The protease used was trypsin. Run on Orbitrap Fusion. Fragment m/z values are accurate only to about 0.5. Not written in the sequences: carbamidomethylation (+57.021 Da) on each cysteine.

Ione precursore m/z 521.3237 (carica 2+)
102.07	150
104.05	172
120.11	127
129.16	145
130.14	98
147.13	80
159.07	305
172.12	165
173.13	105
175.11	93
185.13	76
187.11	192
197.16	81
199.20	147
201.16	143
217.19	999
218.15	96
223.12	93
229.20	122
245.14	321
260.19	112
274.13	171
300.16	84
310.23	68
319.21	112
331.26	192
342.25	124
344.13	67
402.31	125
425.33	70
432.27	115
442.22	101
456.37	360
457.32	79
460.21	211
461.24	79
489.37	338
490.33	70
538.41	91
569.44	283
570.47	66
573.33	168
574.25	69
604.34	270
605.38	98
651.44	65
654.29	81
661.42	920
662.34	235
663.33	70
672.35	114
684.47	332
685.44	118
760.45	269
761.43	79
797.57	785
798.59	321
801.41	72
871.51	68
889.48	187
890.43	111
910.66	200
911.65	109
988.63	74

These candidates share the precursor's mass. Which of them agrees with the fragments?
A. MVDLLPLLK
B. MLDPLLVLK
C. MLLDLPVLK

C
The number of matched b and y ions is 3 for A, 7 for B and 9 for C.

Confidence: confident
Marked peaks:
129.16	y1-H2O
147.13	y1
217.19	a2
245.14	b2
260.19	y2
342.25	y3-NH3
456.37	y4
457.32	y4 13C
569.44	y5
570.47	y5 13C
684.47	y6
685.44	y6 13C
797.57	y7
798.59	y7 13C
910.66	y8
911.65	y8 13C